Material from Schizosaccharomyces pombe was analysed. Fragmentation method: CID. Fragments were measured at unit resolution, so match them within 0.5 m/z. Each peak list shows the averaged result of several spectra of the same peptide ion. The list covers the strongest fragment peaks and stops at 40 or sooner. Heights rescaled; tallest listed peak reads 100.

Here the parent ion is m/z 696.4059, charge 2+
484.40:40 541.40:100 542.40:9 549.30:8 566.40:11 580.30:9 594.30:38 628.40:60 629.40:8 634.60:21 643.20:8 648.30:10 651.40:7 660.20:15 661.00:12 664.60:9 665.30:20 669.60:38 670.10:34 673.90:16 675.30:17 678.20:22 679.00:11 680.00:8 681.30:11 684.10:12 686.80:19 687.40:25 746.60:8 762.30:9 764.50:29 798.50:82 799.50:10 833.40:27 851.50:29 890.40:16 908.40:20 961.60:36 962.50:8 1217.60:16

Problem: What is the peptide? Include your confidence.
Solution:
1. LGFLYVASGPLVR: 0.99

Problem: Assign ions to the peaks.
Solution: 484.40 -> y4+, 541.40 -> y5+, 542.40 -> y5+ isotope, 566.40 -> a5+, 594.30 -> b5+, 628.40 -> y6+, 629.40 -> y6+ isotope, 687.40 -> precursor-H2O++, 746.60 -> b7-H2O+, 764.50 -> b7+, 798.50 -> y8+, 799.50 -> y8+ isotope, 833.40 -> b8-H2O+, 851.50 -> b8+, 908.40 -> b9+, 961.60 -> y9+, 962.50 -> y9+ isotope, 1217.60 -> b12+

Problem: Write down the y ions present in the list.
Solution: y4, y5, y6, y8 and y9.

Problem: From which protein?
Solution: Lipoyl synthase, mitochondrial (lip5, O13642), residues 332 to 344.